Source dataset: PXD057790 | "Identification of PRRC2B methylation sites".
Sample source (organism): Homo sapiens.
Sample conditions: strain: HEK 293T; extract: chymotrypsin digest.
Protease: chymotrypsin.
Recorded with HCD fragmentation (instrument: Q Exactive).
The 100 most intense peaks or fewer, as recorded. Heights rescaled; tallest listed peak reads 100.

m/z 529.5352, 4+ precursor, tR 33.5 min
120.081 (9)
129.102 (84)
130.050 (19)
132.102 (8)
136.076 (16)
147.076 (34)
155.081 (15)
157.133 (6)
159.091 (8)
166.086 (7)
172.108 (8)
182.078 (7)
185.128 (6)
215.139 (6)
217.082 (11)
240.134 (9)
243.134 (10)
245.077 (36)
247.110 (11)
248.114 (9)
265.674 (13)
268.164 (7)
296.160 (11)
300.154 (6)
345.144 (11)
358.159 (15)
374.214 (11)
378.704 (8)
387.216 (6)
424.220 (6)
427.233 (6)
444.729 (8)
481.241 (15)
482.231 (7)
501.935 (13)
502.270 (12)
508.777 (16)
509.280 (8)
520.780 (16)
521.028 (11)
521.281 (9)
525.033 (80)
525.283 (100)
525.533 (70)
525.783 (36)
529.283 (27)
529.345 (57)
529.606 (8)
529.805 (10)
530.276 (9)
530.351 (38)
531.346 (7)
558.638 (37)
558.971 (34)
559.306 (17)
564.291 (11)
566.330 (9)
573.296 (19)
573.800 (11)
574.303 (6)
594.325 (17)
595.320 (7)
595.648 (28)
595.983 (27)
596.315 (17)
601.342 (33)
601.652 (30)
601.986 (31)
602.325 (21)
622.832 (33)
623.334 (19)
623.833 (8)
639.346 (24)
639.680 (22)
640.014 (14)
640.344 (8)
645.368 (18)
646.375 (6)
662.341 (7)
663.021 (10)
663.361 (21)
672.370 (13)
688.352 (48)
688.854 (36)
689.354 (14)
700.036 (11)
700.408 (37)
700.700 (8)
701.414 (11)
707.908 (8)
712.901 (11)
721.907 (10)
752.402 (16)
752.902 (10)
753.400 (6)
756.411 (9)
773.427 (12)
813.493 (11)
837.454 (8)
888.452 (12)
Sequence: QALEGLKMVEKDQDGGRKL [99%]
Modifications: none
Elemental formula: C89H155N27O30S
Mass error: -1.7 ppm
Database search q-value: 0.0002
Protein: Small ribosomal subunit protein eS19 (RPS19, P39019)
Protein positions: 105-123
Species: Homo sapiens
Measured neutral mass: 2114.112 Da
Order not shown by the fragments: G5-L6, G15-K18
Interpreted peaks:
| m/z | ion |
|---|---|
| 132.102 | y(1) |
| 265.674 | y(5)²⁺ |
| 645.368 | y(6) |
| 773.427 | y(7) |
| 387.216 | y(7)²⁺ |
| 888.452 | y(8) |
| 444.729 | y(8)²⁺ |
| 508.777 | y(9)²⁺ |
| 573.296 | y(10)²⁺ |
| 622.832 | y(11)²⁺ |
| 688.352 | y(12)²⁺ |
| 752.402 | y(13)²⁺ |
| 501.935 | y(13)³⁺ |
| 837.454 | y(15)²⁺ |
| 558.638 | y(15)³⁺ |
| 601.652 | y(16)³⁺ |
| 639.346 | y(17)³⁺ |
| 663.021 | y(18)³⁺ |
| 378.704 | y(7)-NH3²⁺ |
| 564.291 | y(10)-H2O²⁺ |
| 296.160 | b(3)-NH3 |
| 424.220 | b(4)-H2O |
| 481.241 | b(5)-H2O |
| 594.325 | b(6)-H2O |
| 427.233 | b(8)-H2O²⁺ |
| 172.108 | a(2) |
| 525.033 | p-H2O⁴⁺ |
| 525.283 | p-NH3⁴⁺ |
| 157.133 | internal-AL-CO |
| 185.128 | internal-AL |
| 215.139 | internal-LE-CO |
| 243.134 | internal-LE |
| 300.154 | internal-LEG |
| 502.270 | y(13)³⁺ M+1 |
| 509.280 | y(9)²⁺ M+1 |
| 525.533 | p-NH3⁴⁺ M+1 |
| 525.783 | p-NH3⁴⁺ M+2 |
| 558.971 | y(15)³⁺ M+1 |
| 559.306 | y(15)³⁺ M+2 |
| 573.800 | y(10)²⁺ M+1 |
| 574.303 | y(10)²⁺ M+2 |
| 601.986 | y(16)³⁺ M+1 |
| 602.325 | y(16)³⁺ M+2 |
| 623.334 | y(11)²⁺ M+1 |
| 623.833 | y(11)²⁺ M+2 |
| 639.680 | y(17)³⁺ M+1 |
| 640.014 | y(17)³⁺ M+2 |
| 640.344 | y(17)³⁺ M+3 |
| 646.375 | y(6) M+1 |
| 663.361 | y(18)³⁺ M+1 |
| 688.854 | y(12)²⁺ M+1 |
| 689.354 | y(12)²⁺ M+2 |
| 752.902 | y(13)²⁺ M+1 |
| 753.400 | y(13)²⁺ M+2 |